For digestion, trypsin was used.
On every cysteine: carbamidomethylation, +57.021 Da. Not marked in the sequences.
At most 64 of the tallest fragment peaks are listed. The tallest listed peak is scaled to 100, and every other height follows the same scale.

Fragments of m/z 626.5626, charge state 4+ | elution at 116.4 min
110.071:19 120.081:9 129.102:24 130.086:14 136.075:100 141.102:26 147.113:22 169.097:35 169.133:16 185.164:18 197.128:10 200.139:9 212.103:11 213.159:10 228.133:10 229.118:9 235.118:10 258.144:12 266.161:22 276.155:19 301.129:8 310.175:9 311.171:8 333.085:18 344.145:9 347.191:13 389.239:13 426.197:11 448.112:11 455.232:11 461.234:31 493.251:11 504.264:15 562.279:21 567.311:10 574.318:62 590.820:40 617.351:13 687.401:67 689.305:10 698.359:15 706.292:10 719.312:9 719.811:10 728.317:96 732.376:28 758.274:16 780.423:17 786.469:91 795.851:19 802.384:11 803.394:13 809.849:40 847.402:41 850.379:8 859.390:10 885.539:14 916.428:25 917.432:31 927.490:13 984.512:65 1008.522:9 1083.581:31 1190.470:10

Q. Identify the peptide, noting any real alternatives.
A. HKPSFTPNVDCGDYVVIINAEK (very high, 99%)

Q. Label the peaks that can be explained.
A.
* 110.071 = H immonium
* 120.081 = F immonium
* 129.102 = y1-H2O
* 130.086 = y1-NH3
* 136.075 = Y immonium
* 147.113 = y1
* 185.164 = int VI-CO
* 200.139 = int IN-CO
* 212.103 = int PN
* 213.159 = int VI
* 228.133 = int IN
* 258.144 = y2-H2O
* 266.161 = b2
* 276.155 = y2
* 311.171 = int PNV
* 333.085 = int DCG
* 347.191 = y3
* 426.197 = int PNVD
* 448.112 = int DCGD
* 455.232 = b8^2
* 461.234 = y4
* 562.279 = b10^2
* 574.318 = y5
* 687.401 = y6
* 698.359 = b6
* 719.312 = b13-H2O^2
* 719.811 = b13-NH3^2
* 728.317 = b13^2
* 786.469 = y7
* 809.849 = b14^2
* 850.379 = b15-H2O^2
* 859.390 = b15^2
* 885.539 = y8
* 1008.522 = b9